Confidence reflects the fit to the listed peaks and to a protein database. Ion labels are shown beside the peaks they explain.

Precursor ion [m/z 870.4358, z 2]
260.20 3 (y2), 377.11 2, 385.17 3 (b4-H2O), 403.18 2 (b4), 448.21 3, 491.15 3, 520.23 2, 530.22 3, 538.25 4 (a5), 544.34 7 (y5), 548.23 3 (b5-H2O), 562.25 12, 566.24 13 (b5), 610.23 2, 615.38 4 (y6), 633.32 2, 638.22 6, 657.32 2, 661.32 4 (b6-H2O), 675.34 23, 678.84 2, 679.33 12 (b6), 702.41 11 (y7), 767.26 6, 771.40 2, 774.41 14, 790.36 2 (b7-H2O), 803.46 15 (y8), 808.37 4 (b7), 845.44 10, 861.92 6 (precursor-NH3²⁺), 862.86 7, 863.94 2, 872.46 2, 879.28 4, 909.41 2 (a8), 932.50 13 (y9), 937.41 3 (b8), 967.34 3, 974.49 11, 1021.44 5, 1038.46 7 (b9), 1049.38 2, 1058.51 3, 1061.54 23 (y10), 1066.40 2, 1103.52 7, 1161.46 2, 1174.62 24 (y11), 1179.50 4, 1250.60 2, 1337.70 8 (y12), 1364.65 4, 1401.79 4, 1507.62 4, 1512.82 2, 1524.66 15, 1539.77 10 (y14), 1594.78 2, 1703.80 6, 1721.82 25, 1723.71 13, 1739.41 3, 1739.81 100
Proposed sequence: AETTYLEETSAGNIIK [near certain, 99%]
Modified residues: none; Calculated monoisotopic mass: 1738.8625 Da; Precursor error: -3.1 ppm; Intensity explained: 36%; Bonds covered: 10 of 15; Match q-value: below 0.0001; Species: Periconia digitata
Likely also present: SEC[Carbamidomethyl]NFEEAVLNTDGR/2 at m/z 870.87, with 377.11 b3 | 448.21 y4 | 562.25 y5 | 638.22 b5 | 675.34 y6 | 767.26 b6 | 774.41 y7 | 845.44 y8 | 967.34 b8 | 974.49 y9 | 1066.40 b9 | 1103.52 y10 | 1179.50 b10 | 1250.60 y11 | 1524.66 y13

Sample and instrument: organism=Periconia digitata. Proteolysis was carried out with trypsin. Instrument = timsTOF Pro.